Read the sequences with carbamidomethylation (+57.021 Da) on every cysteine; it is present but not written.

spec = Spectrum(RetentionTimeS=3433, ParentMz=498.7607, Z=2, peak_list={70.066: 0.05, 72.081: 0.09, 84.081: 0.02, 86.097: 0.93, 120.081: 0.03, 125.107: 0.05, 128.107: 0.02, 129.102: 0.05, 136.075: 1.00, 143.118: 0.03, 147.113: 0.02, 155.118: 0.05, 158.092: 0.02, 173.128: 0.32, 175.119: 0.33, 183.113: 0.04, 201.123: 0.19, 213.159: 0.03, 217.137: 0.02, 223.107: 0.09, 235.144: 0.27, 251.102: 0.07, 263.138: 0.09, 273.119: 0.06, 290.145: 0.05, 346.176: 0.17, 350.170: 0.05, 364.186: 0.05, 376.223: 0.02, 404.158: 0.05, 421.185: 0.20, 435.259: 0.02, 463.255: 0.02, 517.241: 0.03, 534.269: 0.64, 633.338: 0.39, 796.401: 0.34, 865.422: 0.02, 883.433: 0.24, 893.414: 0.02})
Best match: LSYVLMDR
Assignment confidence: 0.99
Mods: none
Calculated monoisotopic mass: 995.5110 Da
Backbone bonds with an ion: 7 of 7
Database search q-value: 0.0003
Observed mass: 995.507 Da
Residues whose order the peaks leave open: none
Peak labels: 175.119 = y1, 290.145 = y2, 421.185 = y3, 534.269 = y4, 633.338 = y5, 796.401 = y6, 883.433 = y7, 201.123 = b2, 364.186 = b3, 463.255 = b4, 158.092 = y1-NH3, 273.119 = y2-NH3, 404.158 = y3-NH3, 517.241 = y4-NH3, 865.422 = y7-H2O, 183.113 = b2-H2O, 346.176 = b3-H2O, 173.128 = a2, 435.259 = a4, 213.159 = int. VL, 223.107 = int. SY-CO, 235.144 = int. YV-CO, 251.102 = int. SY, 263.138 = int. YV, 350.170 = int. SYV, 376.223 = int. YVL, 72.081 = immonium V, 86.097 = immonium L/I, 136.075 = immonium Y

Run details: In terms of species, the sample is from Segatella baroniae B14. Conditions of this sample: strain: B14; material: cells; medium: M2-B. The proteins had been digested by trypsin. Instrument used: Q Exactive HF. Fragmentation used: HCD.